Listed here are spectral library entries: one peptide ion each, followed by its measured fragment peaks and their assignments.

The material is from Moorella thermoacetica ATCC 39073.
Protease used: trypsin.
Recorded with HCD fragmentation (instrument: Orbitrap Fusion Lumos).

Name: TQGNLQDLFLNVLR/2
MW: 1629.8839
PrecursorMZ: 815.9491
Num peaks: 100
119.08 5
120.08 3 immonium F
124.18 3
155.75 4
156.08 6
169.06 3
170.09 7
172.07 7 internal-GN
175.12 23 y1
178.05 3
178.24 10
185.09 2
186.09 5 internal-QG
195.08 20
200.14 3 internal-NL-CO
202.12 4 a2
212.10 8 b2-H2O
213.09 4 b2-NH3
218.10 5
228.13 3 internal-NL
230.11 49 b2
240.13 4
242.15 3 internal-LQ
246.09 5
252.10 4
269.12 5 b3-H2O
269.16 4
271.18 4 y2-NH3
280.17 3
282.12 3
283.10 10
285.16 7 internal-GNL
287.14 13 b3
288.20 14 y2
298.18 7
300.13 5 internal-QGN
323.10 3
348.13 6
351.17 5
356.16 7
357.18 5 internal-LQD
366.14 5
367.13 3
368.19 6
373.18 4 a4
375.20 3 internal-FLN
377.13 2
382.25 3
383.17 3 b4-H2O
384.15 13 b4-NH3
387.27 10 y3
396.19 7
401.18 14 b4
411.26 5
413.21 4
461.22 4
462.20 3
469.24 5
479.23 5
480.21 2
484.29 4 y4-NH3
486.27 5 a5
496.25 4 b5-H2O
497.24 8 b5-NH3
501.31 28 y4
511.22 3
514.26 10 b5
524.34 3
550.32 3 y9-H2O^2
607.29 3
614.40 35 y5
624.30 3 b6-H2O
625.29 4
679.41 5
680.42 6
705.28 3
740.32 3 b7-NH3
744.44 3 y6-NH3
756.42 4 y13-H2O^2
756.92 2 y13-NH3^2
761.47 58 y6
874.55 71 y7
904.53 7
972.55 4 y8-NH3
989.58 93 y8
999.56 3
1017.61 4
1099.63 7 y9-H2O
1100.61 22 y9-NH3
1117.64 100 y9
1127.62 10
1230.72 41 y10
1240.68 4
1327.73 4 y11-NH3
1344.76 20 y11
1383.78 3 y12-H2O
1384.75 17 y12-NH3
1401.78 100 y12
1512.81 3 y13-NH3
1540.81 3
Reliability: firm, 99%